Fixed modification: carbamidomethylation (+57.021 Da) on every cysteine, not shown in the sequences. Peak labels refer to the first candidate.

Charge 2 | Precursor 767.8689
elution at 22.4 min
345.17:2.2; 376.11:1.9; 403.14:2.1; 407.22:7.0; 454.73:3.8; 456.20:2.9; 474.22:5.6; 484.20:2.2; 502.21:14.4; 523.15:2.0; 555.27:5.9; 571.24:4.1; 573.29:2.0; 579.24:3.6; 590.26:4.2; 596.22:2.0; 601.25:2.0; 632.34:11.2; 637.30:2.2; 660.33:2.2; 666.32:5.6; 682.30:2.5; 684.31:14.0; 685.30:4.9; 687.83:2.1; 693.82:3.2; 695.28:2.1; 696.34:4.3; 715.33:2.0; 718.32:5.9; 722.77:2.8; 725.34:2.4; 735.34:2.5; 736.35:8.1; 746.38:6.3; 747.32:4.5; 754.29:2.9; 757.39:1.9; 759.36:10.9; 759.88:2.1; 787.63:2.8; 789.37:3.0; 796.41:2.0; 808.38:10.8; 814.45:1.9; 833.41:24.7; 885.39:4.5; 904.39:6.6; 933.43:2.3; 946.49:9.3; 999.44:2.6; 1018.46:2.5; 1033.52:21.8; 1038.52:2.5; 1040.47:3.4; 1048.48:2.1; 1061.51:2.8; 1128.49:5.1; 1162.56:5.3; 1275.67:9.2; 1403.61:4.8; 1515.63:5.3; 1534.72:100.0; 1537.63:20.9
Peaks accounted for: [(407.22, "y3"), (474.22, "a5"), (484.20, "b5-H2O"), (502.21, "b5"), (571.24, "b6-H2O"), (632.34, "y5"), (684.31, "b7-H2O"), (746.38, "y6"), (759.36, "precursor-NH3^2"), (833.41, "y7"), (885.39, "b9-H2O"), (946.49, "y8"), (1033.52, "y9"), (1128.49, "b11"), (1162.56, "y10"), (1534.72, "precursor")]
Top hit: SGDLESLSNPQPYK (very high, 99%)
PTMs: none | Monoisotopic mass: 1533.7311 Da | Error: -5.1 ppm | Source protein: Transcriptional regulatory protein RXT2 N-terminal domain-containing protein (PDIGIT_LOCUS830, A0A9W4XPG3) | Organism: Periconia digitata | Measured neutral mass: 1533.723 Da

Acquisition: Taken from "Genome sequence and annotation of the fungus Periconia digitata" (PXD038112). Taxonomy: Periconia digitata. Mycelium ground in liquid nitrogen, sequential Tris/NaCl/urea/guanidine extraction, reduction, alkylation, trypsin digestion, C18 cleanup; nanoUHPLC timsTOF Pro PASEF DDA, Aurora C18 column, 57 min gradient. Sample conditions: strain: Y3 (CNCM I-4278); material: mycelium. Enzyme used for proteolysis: trypsin. Mass spectrometer: timsTOF Pro.